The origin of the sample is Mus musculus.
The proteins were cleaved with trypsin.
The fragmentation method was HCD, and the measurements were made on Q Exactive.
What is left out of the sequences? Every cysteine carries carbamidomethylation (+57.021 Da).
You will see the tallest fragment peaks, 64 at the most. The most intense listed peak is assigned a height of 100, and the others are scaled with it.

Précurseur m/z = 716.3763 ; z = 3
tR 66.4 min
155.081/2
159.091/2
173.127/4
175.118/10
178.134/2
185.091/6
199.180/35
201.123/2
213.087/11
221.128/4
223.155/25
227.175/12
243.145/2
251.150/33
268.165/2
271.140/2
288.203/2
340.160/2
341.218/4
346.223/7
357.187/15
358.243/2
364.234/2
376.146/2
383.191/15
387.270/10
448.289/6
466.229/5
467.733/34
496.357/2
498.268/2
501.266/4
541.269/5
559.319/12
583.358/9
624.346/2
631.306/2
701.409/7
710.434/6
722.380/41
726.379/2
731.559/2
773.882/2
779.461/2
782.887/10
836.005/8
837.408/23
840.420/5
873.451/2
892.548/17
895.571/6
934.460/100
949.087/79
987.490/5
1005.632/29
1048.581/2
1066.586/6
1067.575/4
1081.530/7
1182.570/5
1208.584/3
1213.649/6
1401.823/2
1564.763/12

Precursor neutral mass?
The expression (m/z − 1.00728) × 3 evaluates to 2146.107 Da.

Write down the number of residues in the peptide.
18 amino acid residues.

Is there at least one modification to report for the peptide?
Yes, the peptide bears a diglycine remnant of ubiquitin on K4.

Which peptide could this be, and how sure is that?
LINK[GG]PGLDTFPDYGDVLR 99%

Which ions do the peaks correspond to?
m/z 175.118: y1+
m/z 288.203: y2+
m/z 387.270: y3+
m/z 559.319: y5+
m/z 722.380: y6+
m/z 837.408: y7+
m/z 934.460: y8+
m/z 467.733: y8++
m/z 1081.530: y9+
m/z 541.269: y9++
m/z 1182.570: y10+
m/z 1564.763: y14+
m/z 782.887: y14++
m/z 227.175: b2+
m/z 341.218: b3+
m/z 583.358: b4+
m/z 1066.586: b9+
m/z 1213.649: b10+
m/z 773.882: y14-H2O++
m/z 1048.581: b9-H2O+
m/z 199.180: a2+
m/z 155.081: int PG
m/z 185.091: int PD-CO
m/z 213.087: int PD
m/z 268.165: int PGL
m/z 357.187: int NK[GG]
m/z 376.146: int PDY
m/z 383.191: int PGLD
m/z 631.306: int PGLDTF

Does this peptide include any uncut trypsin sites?
No missed sites.